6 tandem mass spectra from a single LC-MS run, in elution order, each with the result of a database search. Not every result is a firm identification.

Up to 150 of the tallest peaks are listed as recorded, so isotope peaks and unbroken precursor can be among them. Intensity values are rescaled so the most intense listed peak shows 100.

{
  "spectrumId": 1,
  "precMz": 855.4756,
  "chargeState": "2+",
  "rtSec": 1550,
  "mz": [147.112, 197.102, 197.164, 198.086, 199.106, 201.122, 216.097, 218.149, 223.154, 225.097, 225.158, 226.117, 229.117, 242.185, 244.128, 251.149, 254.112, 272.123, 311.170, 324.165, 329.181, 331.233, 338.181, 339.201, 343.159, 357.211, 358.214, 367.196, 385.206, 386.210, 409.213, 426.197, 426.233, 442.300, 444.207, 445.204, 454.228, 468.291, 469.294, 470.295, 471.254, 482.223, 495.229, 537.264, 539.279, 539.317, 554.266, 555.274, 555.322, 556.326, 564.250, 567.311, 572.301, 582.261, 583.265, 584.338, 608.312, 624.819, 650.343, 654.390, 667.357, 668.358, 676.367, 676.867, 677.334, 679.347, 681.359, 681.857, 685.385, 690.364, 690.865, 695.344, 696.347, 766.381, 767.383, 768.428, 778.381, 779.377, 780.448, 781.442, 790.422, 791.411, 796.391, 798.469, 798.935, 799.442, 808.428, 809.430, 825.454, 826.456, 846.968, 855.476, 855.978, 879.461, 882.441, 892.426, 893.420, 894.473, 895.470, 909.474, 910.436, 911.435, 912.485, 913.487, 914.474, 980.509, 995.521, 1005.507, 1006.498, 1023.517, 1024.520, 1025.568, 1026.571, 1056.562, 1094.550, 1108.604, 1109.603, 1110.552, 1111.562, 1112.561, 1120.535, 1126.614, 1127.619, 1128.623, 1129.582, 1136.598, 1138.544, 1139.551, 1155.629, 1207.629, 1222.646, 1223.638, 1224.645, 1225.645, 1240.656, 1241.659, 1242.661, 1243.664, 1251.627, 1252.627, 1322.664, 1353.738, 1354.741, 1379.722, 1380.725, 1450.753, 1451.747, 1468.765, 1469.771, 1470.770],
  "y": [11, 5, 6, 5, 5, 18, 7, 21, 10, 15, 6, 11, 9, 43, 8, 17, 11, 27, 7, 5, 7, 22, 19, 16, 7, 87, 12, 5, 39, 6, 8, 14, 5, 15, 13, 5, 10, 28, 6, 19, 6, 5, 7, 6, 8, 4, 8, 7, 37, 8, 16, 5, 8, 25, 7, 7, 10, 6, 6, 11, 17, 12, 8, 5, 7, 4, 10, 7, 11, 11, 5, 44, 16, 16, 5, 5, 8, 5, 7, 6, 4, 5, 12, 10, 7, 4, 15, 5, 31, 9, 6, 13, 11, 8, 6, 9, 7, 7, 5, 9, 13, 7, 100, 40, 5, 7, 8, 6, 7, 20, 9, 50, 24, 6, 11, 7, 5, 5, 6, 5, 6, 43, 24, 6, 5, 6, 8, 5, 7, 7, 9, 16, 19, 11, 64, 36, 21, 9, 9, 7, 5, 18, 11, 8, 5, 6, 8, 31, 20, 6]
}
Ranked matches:
- LKDINTISGNVSHIAK, 99%
Elemental formula: C74H128N22O24; Monoisotopic mass: 1708.9472 Da; Precursor error: -6.2 ppm; Explained intensity: 66%; Protein match: Dihydroxy-acid dehydratase (ilvD, A5FEX8)
Assigned peaks: 147.112 = y1, 197.102 = internal-SH-CO, 198.086 = internal-NT-H2O, 201.122 = y2-NH3, 216.097 = internal-NT, 218.149 = y2, 223.154 = internal-HI-CO, 225.097 = internal-SH, 225.158 = b2-NH3, 229.117 = internal-DI, 242.185 = b2, 244.128 = internal-KD, 251.149 = internal-HI, 311.170 = internal-INT-H2O, 324.165 = internal-VSH, 329.181 = internal-INT, 331.233 = y3, 338.181 = internal-SHI, 339.201 = b3-H2O, 343.159 = internal-DIN, 357.211 = b3, 358.214 = b3 isotope, 442.300 = a4, 444.207 = internal-DINT, 468.291 = y4, 469.294 = y4 isotope, 470.295 = b4, 471.254 = internal-KDIN, 555.322 = y5, 556.326 = y5 isotope, 567.311 = b5-NH3, 584.338 = b5, 654.390 = y6, 681.359 = b13-H2O^2, 681.857 = b13-H2O^2 isotope, 685.385 = b6, 690.364 = b13^2, 690.865 = b13^2 isotope, 768.428 = y7, 790.422 = y15-NH3^2, 798.469 = b7, 798.935 = y15^2, 799.442 = y15^2 isotope, 808.428 = y8-NH3, 809.430 = y8-NH3 isotope, 825.454 = y8, 826.456 = y8 isotope, 846.968 = prec-NH3^2, 855.476 = prec^2, 855.978 = prec^2 isotope, 894.473 = y9-H2O, 895.470 = y9-H2O isotope, 912.485 = y9, 913.487 = y9 isotope, 1025.568 = y10, 1026.571 = y10 isotope, 1056.562 = b10, 1108.604 = y11-H2O, 1109.603 = y11-H2O isotope, 1126.614 = y11, 1127.619 = y11 isotope, 1128.623 = y11 2nd isotope, 1155.629 = b11, 1222.646 = y12-H2O, 1223.638 = y12-NH3, 1224.645 = b12-H2O, 1225.645 = b12-H2O isotope, 1240.656 = y12, 1241.659 = y12 isotope, 1242.661 = y12 2nd isotope, 1243.664 = y12 3rd isotope, 1353.738 = y13, 1354.741 = y13 isotope, 1379.722 = b13, 1380.725 = b13 isotope, 1450.753 = y14-H2O, 1451.747 = y14-NH3, 1468.765 = y14, 1469.771 = y14 isotope, 1470.770 = y14 2nd isotope

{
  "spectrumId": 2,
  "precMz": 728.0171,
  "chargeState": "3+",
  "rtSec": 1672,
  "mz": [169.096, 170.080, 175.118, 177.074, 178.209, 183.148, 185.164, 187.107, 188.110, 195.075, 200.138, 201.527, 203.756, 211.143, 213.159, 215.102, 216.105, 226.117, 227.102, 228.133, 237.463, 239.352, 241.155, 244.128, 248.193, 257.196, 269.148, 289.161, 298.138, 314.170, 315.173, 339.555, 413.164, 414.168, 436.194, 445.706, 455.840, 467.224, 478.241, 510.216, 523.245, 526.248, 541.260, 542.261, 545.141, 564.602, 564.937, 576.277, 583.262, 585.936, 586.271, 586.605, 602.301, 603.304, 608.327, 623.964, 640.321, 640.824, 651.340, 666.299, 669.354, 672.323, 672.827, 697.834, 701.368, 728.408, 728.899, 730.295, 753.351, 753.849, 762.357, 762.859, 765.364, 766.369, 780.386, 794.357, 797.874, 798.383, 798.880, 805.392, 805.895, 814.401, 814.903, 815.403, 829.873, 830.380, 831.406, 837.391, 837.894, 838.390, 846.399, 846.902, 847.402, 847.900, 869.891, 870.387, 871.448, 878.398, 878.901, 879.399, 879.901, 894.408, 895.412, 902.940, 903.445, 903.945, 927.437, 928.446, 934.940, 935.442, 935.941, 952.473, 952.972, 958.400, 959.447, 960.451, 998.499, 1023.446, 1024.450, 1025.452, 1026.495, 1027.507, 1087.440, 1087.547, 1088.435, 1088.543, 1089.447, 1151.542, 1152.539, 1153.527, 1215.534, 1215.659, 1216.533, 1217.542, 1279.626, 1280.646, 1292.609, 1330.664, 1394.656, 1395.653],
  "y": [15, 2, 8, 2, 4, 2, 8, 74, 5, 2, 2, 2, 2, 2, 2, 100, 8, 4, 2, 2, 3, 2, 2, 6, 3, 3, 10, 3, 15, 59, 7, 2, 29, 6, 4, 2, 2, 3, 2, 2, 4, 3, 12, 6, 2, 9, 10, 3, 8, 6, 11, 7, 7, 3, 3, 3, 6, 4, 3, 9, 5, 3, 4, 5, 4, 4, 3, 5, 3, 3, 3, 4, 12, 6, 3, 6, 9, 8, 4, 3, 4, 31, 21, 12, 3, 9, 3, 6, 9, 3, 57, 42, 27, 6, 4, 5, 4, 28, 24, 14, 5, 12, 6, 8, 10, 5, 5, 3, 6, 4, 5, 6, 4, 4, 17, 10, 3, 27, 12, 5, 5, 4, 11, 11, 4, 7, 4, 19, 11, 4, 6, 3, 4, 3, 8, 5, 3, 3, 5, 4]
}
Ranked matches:
- DVVLPAEDKKEEVM(+15.99)FM(+15.99)NR, 99%
Elemental formula: C93H152N24O32S2; Monoisotopic mass: 2181.0446 Da; Precursor error: -6.9 ppm; Explained intensity: 67%; Protein match: Nucleoid-associated protein (Fjoh_4924, A5FA46)
Assigned peaks: 175.118 = y1, 187.107 = a2, 188.110 = a2 isotope, 215.102 = b2, 216.105 = b2 isotope, 289.161 = y2, 298.138 = internal-PAE, 314.170 = b3, 315.173 = b3 isotope, 413.164 = internal-PAED, 414.168 = internal-PAED isotope, 436.194 = y3, 541.260 = internal-PAEDK, 542.261 = internal-PAEDK isotope, 583.262 = y4, 640.321 = y10-CH4SO^2, 640.824 = y10-CH4SO^2 isotope, 666.299 = y5-CH4SO, 669.354 = internal-PAEDKK, 672.323 = y10^2, 672.827 = y10^2 isotope, 730.295 = y5, 762.357 = y12-CH4SO^2, 762.859 = y12-CH4SO^2 isotope, 765.364 = y6-CH4SO, 766.369 = y6-CH4SO isotope, 794.357 = y12^2, 797.874 = y13-CH4SO^2, 798.383 = y13-CH4SO^2 isotope, 798.880 = y13-CH4SO^2 2nd isotope, 829.873 = y13^2, 846.399 = y14-CH4SO^2, 846.902 = y14-CH4SO^2 isotope, 847.402 = y14-CH4SO^2 2nd isotope, 847.900 = y14-CH4SO^2 3rd isotope, 869.891 = y14-NH3^2, 870.387 = y14-NH3^2 isotope, 878.398 = y14^2, 878.901 = y14^2 isotope, 879.399 = y14^2 2nd isotope, 879.901 = y14^2 3rd isotope, 894.408 = y7-CH4SO, 895.412 = y7-CH4SO isotope, 902.940 = y15-CH4SO^2, 903.445 = y15-CH4SO^2 isotope, 903.945 = y15-CH4SO^2 2nd isotope, 934.940 = y15^2, 935.442 = y15^2 isotope, 935.941 = y15^2 2nd isotope, 958.400 = y7, 1023.446 = y8-CH4SO, 1024.450 = y8-CH4SO isotope, 1025.452 = y8-CH4SO 2nd isotope, 1087.440 = y8, 1088.435 = y8 isotope, 1089.447 = y8 2nd isotope, 1151.542 = y9-CH4SO, 1152.539 = y9-CH4SO isotope, 1215.534 = y9, 1216.533 = y9 isotope, 1217.542 = y9 2nd isotope, 1394.656 = y11-CH4SO, 1395.653 = y11-CH4SO isotope

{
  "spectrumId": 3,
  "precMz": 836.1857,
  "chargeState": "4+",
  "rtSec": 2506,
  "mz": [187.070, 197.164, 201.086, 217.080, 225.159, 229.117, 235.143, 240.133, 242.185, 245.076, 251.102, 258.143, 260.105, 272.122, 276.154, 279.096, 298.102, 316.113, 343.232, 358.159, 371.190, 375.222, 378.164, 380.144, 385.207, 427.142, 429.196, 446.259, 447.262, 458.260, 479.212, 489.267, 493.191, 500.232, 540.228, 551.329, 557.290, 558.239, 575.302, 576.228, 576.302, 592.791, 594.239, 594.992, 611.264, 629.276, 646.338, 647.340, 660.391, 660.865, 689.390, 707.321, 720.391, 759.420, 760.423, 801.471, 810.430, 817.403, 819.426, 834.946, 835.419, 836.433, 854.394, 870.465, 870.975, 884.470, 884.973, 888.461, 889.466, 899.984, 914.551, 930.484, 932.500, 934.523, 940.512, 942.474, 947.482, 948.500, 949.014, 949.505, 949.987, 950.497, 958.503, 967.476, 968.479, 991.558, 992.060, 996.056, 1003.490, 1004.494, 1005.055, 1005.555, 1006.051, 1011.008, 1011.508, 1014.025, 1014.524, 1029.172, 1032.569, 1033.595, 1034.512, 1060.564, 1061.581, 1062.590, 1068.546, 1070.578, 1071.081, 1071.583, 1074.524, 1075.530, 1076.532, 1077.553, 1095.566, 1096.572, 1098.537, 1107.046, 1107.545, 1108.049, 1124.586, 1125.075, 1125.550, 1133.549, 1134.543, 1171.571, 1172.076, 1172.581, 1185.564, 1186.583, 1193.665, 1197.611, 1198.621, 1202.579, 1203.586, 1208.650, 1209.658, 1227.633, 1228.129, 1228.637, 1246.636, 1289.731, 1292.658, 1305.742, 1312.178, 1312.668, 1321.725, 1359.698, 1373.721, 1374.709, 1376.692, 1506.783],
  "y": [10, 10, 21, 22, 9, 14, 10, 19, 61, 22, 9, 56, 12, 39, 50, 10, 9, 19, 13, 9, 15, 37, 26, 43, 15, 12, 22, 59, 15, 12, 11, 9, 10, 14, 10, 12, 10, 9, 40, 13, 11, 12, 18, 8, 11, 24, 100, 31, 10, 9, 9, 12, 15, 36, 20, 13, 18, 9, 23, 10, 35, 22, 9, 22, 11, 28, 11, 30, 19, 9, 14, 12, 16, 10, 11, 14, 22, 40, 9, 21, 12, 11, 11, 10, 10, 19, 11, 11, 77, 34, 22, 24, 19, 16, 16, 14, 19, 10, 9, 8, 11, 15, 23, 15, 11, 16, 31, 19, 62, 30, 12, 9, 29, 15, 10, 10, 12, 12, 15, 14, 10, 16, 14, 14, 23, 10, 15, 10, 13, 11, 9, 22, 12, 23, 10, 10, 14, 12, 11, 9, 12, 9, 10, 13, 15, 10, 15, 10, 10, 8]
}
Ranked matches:
- LKTDYVDLFLLHRPSPLMQADEIAEAVEK, 99%
Elemental formula: C151H241N37O46S; Monoisotopic mass: 3340.7377 Da; Precursor error: -7.2 ppm; Explained intensity: 63%; Protein match: Aldo/keto reductase (Fjoh_0714, A5FM22)
Assigned peaks: 187.070 = internal-AD, 201.086 = internal-AE, 217.080 = internal-TD, 225.159 = b2-NH3, 229.117 = internal-DL, 242.185 = b2, 245.076 = internal-DE, 251.102 = internal-DY-CO, 258.143 = y2-H2O, 260.105 = internal-MQ, 272.122 = internal-AEA, 276.154 = y2, 279.096 = internal-DY, 298.102 = internal-ADE-H2O, 316.113 = internal-ADE, 343.232 = b3, 358.159 = internal-DEI, 371.190 = internal-AEAV, 375.222 = y3, 378.164 = internal-DYV, 380.144 = internal-TDY, 385.207 = internal-IAEA, 429.196 = internal-ADEI, 446.259 = y4, 447.262 = y4 isotope, 458.260 = b4, 479.212 = internal-TDYV, 489.267 = internal-DLFL, 493.191 = internal-DYVD, 557.290 = y5-H2O, 575.302 = y5, 576.302 = y5 isotope, 592.791 = y11-H2O^2, 646.338 = y6, 647.340 = y6 isotope, 720.391 = b6, 759.420 = y7, 760.423 = y7 isotope, 817.403 = b7-H2O, 888.461 = y8, 889.466 = y8 isotope, 899.984 = b15^2, 930.484 = b8-H2O, 942.474 = y17^2, 948.500 = b8, 949.505 = b8 isotope, 996.056 = b17-H2O^2, 1003.490 = y9, 1004.494 = y9 isotope, 1005.055 = b17^2, 1005.555 = b17^2 isotope, 1006.051 = b17^2 2nd isotope, 1011.008 = y18^2, 1011.508 = y18^2 isotope, 1061.581 = b18-H2O^2, 1070.578 = b18^2, 1071.081 = b18^2 isotope, 1071.583 = b18^2 2nd isotope, 1074.524 = y10, 1075.530 = y10 isotope, 1076.532 = y10 2nd isotope, 1077.553 = b9-H2O, 1095.566 = b9, 1096.572 = b9 isotope, 1185.564 = y11-NH3, 1197.611 = y21^2, 1202.579 = y11, 1203.586 = y11 isotope, 1208.650 = b10, 1209.658 = b10 isotope, 1227.633 = b21^2, 1228.129 = b21^2 isotope, 1228.637 = b21^2 2nd isotope, 1321.725 = b11

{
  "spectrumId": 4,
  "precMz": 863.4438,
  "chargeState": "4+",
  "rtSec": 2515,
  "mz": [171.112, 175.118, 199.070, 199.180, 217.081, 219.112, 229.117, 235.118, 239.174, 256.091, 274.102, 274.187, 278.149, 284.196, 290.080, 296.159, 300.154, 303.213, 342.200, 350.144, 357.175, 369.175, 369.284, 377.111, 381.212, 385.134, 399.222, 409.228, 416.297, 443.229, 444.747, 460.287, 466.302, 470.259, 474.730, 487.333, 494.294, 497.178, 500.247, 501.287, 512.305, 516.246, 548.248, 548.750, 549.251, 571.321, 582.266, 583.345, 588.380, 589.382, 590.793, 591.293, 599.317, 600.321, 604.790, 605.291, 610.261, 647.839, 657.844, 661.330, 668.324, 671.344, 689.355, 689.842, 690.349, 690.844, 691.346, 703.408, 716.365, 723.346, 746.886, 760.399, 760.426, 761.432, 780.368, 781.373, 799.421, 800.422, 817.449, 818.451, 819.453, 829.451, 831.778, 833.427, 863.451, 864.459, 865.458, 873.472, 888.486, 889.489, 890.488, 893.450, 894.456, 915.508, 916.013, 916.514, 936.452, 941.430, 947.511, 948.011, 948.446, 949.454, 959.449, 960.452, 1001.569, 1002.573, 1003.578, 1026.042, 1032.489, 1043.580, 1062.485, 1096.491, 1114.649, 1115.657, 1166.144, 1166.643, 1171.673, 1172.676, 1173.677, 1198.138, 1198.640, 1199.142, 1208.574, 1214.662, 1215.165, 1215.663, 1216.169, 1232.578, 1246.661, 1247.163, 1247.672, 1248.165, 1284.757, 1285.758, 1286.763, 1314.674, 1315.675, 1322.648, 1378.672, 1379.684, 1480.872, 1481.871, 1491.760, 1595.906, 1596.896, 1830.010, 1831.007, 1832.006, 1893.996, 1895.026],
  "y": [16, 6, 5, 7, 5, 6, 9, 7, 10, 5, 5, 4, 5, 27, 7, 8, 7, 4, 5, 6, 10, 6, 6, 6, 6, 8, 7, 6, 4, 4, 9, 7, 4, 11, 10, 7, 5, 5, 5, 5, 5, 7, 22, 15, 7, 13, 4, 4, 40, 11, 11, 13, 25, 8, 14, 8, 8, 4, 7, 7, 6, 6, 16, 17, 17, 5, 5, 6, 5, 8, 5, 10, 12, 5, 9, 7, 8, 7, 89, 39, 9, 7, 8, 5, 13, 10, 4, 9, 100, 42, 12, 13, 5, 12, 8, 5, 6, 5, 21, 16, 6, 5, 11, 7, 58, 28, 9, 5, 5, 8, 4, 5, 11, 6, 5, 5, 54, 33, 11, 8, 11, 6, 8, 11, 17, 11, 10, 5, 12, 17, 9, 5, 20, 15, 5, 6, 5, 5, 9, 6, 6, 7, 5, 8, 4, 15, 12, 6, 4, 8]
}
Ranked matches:
- IGILDASEC(+57.02)PPTFGVPHDM(+15.99)IIGIIAGGDTAIRK, 98%
Elemental formula: C152H248N40O47S2; Monoisotopic mass: 3449.7687 Da; Precursor error: -6.5 ppm; Explained intensity: 69%; Protein match: N-acetylmuramic acid 6-phosphate etherase (murQ, A5FAF8)
Assigned peaks: 171.112 = b2, 199.070 = internal-SE-H2O, 217.081 = internal-SE, 229.117 = internal-LD, 235.118 = internal-PH, 256.091 = internal-DAS-H2O, 274.102 = internal-DAS, 278.149 = internal-PPT-H2O, 284.196 = b3, 290.080 = internal-EC(+57.02), 296.159 = internal-PPT, 300.154 = internal-LDA, 303.213 = y2, 342.200 = internal-ILD, 350.144 = internal-PHD, 377.111 = internal-SEC(+57.02), 399.222 = internal-GILD, 409.228 = y8^2, 416.297 = y3, 443.229 = internal-PPTF, 444.747 = y9^2, 487.333 = y4, 494.294 = b5-H2O, 497.178 = internal-PHDM(+15.99), 500.247 = internal-PPTFG, 501.287 = y10^2, 512.305 = b5, 583.345 = b6, 588.380 = y5, 589.382 = y5 isotope, 599.317 = internal-PPTFGV, 600.321 = internal-PPTFGV isotope, 610.261 = internal-PHDM(+15.99)I, 703.408 = y6, 723.346 = internal-PHDM(+15.99)II, 760.426 = y7, 761.432 = y7 isotope, 799.421 = b8, 800.422 = b8 isotope, 817.449 = y8, 818.451 = y8 isotope, 819.453 = y8 2nd isotope, 863.451 = prec^4, 888.486 = y9, 889.489 = y9 isotope, 890.488 = y9 2nd isotope, 915.508 = y18-CH4SO^2, 916.013 = y18-CH4SO^2 isotope, 916.514 = y18-CH4SO^2 2nd isotope, 941.430 = b9-H2O, 947.511 = y18^2, 948.011 = y18^2 isotope, 959.449 = b9, 960.452 = b9 isotope, 1001.569 = y10, 1002.573 = y10 isotope, 1003.578 = y10 2nd isotope, 1114.649 = y11, 1115.657 = y11 isotope, 1166.144 = y23-CH4SO^2, 1166.643 = y23-CH4SO^2 isotope, 1171.673 = y12, 1172.676 = y12 isotope, 1173.677 = y12 2nd isotope, 1198.138 = y23^2, 1198.640 = y23^2 isotope, 1199.142 = y23^2 2nd isotope, 1214.662 = y24-CH4SO^2, 1215.165 = y24-CH4SO^2 isotope, 1215.663 = y24-CH4SO^2 2nd isotope, 1216.169 = y24-CH4SO^2 3rd isotope, 1246.661 = y24^2, 1247.163 = y24^2 isotope, 1247.672 = y24^2 2nd isotope, 1248.165 = y24^2 3rd isotope, 1284.757 = y13, 1285.758 = y13 isotope, 1286.763 = y13 2nd isotope, 1480.872 = y15-CH4SO, 1481.871 = y15-CH4SO isotope, 1595.906 = y16-CH4SO, 1596.896 = y16-CH4SO isotope, 1830.010 = y18-CH4SO, 1831.007 = y18-CH4SO isotope, 1832.006 = y18-CH4SO 2nd isotope

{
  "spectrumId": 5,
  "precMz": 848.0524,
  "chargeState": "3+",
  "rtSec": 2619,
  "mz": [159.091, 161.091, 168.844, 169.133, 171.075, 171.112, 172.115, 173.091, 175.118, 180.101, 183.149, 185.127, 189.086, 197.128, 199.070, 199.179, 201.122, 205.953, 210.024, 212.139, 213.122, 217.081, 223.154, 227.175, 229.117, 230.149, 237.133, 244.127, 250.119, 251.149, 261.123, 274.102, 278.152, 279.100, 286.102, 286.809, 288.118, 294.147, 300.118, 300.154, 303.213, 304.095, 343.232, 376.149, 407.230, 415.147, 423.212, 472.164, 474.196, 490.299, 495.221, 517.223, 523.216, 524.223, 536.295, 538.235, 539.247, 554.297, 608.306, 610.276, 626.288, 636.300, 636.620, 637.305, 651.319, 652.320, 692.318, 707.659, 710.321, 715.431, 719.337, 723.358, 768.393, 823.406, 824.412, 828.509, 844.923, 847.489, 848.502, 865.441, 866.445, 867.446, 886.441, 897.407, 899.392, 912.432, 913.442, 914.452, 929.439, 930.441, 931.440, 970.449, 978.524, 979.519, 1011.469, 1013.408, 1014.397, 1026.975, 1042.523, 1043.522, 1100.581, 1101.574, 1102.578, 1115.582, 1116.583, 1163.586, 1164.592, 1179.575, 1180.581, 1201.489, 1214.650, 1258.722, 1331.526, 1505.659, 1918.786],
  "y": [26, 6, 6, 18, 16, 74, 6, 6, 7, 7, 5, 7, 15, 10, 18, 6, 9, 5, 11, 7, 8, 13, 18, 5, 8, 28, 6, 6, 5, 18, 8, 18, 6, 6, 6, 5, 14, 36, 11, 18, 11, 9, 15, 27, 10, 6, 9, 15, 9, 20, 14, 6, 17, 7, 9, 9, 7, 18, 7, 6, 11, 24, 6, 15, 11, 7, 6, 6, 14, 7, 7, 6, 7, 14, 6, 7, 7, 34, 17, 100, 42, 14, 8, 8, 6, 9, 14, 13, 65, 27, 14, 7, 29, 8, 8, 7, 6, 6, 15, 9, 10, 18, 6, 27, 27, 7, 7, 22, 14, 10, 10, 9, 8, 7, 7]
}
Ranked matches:
- AVESTDGMTADWVHLPYDFLM(+15.99)K, 90%
Elemental formula: C114H168N26O36S2; Monoisotopic mass: 2541.1556 Da; Precursor error: -8.0 ppm; Explained intensity: 56%; Protein match: GMP synthase [glutamine-hydrolyzing] (guaA, A5FHB4)
Assigned peaks: 159.091 = imm. W, 171.112 = b2, 172.115 = b2 isotope, 230.149 = y2-CH4SO, 274.102 = internal-TDG, 288.118 = internal-TAD, 294.147 = y2, 300.154 = b3, 304.095 = internal-DGM, 343.232 = y3-CH4SO, 376.149 = internal-PYD, 407.230 = y3, 423.212 = internal-WVH, 474.196 = internal-TADW, 490.299 = y4-CH4SO, 523.216 = internal-PYDF, 524.223 = internal-PYDF isotope, 536.295 = internal-WVHL, 538.235 = internal-DWVH, 539.247 = internal-YDFL, 554.297 = y4, 636.300 = internal-PYDFL, 637.305 = internal-PYDFL isotope, 651.319 = y5-H2O, 652.320 = y5-H2O isotope, 768.393 = y6-CH4SO, 865.441 = y7-CH4SO, 866.445 = y7-CH4SO isotope, 867.446 = y7-CH4SO 2nd isotope, 929.439 = y7, 930.441 = y7 isotope, 931.440 = y7 2nd isotope, 970.449 = y16^2, 978.524 = y8-CH4SO, 1042.523 = y8, 1043.522 = y8 isotope, 1115.582 = y9-CH4SO, 1116.583 = y9-CH4SO isotope, 1179.575 = y9, 1180.581 = y9 isotope, 1214.650 = y10-CH4SO

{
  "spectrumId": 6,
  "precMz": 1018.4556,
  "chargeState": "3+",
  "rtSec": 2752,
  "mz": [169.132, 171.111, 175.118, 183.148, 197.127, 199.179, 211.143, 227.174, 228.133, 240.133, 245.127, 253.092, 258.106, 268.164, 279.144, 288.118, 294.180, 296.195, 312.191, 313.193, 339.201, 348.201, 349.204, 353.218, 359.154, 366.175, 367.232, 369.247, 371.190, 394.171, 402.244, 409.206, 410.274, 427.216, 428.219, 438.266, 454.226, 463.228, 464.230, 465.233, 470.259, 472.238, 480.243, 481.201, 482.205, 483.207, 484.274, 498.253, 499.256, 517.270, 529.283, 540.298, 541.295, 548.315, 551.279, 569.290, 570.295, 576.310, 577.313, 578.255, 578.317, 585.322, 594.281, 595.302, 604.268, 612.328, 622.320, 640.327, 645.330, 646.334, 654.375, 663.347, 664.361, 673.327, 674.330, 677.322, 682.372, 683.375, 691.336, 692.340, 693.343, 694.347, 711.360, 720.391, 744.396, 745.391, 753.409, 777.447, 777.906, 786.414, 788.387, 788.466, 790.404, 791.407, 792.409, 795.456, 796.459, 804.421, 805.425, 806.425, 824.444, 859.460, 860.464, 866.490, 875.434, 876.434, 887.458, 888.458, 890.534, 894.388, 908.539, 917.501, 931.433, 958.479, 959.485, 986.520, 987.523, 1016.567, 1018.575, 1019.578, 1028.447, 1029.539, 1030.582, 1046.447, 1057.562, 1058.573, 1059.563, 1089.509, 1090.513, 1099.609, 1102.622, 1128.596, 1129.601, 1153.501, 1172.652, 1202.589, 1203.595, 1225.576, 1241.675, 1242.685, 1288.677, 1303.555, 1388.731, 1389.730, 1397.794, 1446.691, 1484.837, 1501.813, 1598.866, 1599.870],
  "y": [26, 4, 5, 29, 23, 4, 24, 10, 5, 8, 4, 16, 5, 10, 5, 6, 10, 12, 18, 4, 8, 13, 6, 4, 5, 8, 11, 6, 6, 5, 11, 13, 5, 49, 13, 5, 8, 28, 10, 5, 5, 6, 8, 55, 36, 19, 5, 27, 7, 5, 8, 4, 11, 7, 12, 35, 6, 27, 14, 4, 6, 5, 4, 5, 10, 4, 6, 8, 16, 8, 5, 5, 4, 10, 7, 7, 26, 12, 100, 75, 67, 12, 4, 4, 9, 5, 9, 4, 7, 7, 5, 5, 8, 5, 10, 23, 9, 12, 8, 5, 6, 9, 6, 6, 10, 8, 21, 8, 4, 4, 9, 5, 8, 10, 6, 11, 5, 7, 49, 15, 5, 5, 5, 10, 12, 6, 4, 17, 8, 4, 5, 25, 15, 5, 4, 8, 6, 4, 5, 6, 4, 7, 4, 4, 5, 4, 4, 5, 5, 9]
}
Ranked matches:
- FPGHTDYLDQELEGNALM(+15.99)MMVQDNLR, 45%
- FPGHTDYLDQELEGNALMM(+15.99)MVQDNLR, 40%
The site of the modification is ambiguous.
Protein match: 4-hydroxythreonine-4-phosphate dehydrogenase (Fjoh_0649, A5FM92)
Assigned peaks, assuming the first: 175.118 = y1, 245.127 = b2, 402.244 = y3, 499.256 = y4-H2O, 517.270 = y4, 645.330 = y5, 646.334 = y5 isotope, 744.396 = y6, 875.434 = y7, 876.434 = y7 isotope, 894.388 = b16^2, 931.433 = b8, 1028.447 = b9-H2O, 1046.447 = b9, 1089.509 = y9-CH4SO, 1090.513 = y9-CH4SO isotope, 1153.501 = y9, 1202.589 = y10-CH4SO, 1203.595 = y10-CH4SO isotope, 1303.555 = b11

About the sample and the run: Species sampled: Flavobacterium johnsoniae UW101. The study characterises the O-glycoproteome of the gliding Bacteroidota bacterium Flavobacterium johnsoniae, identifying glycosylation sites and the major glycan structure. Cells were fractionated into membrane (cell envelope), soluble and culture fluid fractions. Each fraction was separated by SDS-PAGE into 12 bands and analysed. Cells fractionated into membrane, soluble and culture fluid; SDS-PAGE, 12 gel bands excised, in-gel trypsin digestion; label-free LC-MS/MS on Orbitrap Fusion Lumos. Experimental condition: strain: UW101; material: soluble fraction; extract: SDS-PAGE gel bands, trypsin digest. The proteins were cleaved with trypsin. The measurements were made on Orbitrap Fusion Lumos.